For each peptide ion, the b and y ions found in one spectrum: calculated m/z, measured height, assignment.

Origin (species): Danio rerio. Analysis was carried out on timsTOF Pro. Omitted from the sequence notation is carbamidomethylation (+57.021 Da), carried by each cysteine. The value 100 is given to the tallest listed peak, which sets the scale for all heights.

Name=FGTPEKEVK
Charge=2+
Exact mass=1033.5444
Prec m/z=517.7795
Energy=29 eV
(246.1812; 4.4) y2; (306.1448; 2.3) b3; (375.2238; 19.5) y3; (403.1976; 4.5) b4; (503.3188; 23.0) y4; (532.2402; 1.6) b5;
(632.3614; 11.0) y5; (660.3351; 17.9) b6; (729.4141; 100.0) y6; (789.3777; 12.5) b7; (830.4618; 20.7) y7; (887.4833; 15.2) y8;
(888.4462; 5.7) b8

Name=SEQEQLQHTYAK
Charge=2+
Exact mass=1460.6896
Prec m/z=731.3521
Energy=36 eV
(345.1405; 56.0) b3; (381.2133; 13.3) y3; (474.1831; 80.0) b4; (482.2609; 100.0) y4; (602.2416; 66.7) b5; (619.3198; 88.0) y5;
(715.3257; 53.3) b6; (747.3784; 14.7) y6; (843.3843; 12.0) b7; (860.4625; 26.7) y7; (980.4432; 38.7) b8; (988.5211; 14.7) y8;
(1081.4908; 18.7) b9; (1117.5636; 61.3) y9; (1244.5542; 30.7) b10; (1245.6222; 12.0) y10

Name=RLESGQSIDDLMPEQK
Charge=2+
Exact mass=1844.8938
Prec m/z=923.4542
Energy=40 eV
(270.1924; 43.6) b2; (275.1714; 69.3) y2; (399.2350; 62.9) b3; (404.2140; 87.1) y3; (486.2671; 100.0) b4; (501.2668; 22.6) y4;
(632.3073; 85.5) y5; (671.3471; 88.7) b6; (745.3913; 33.9) y6; (758.3792; 72.6) b7; (860.4182; 70.9) y7; (871.4632; 100.0) b8;
(975.4452; 32.3) y8; (986.4902; 53.2) b9; (1101.5171; 33.9) b10; (1345.6416; 17.7) b12

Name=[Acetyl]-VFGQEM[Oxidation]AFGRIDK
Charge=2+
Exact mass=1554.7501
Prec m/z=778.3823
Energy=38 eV
(262.1397; 13.9) y2; (375.2238; 55.5) y3; (531.3250; 20.8) y4; (588.3464; 100.0) y5; (603.2773; 49.5) b5; (735.4148; 41.6) y6;
(806.4519; 58.4) y7; (953.4873; 58.4) y8; (1082.5299; 46.5) y9; (1210.5885; 24.8) y10; (1267.6100; 37.6) y11; (1414.6783; 9.9) y12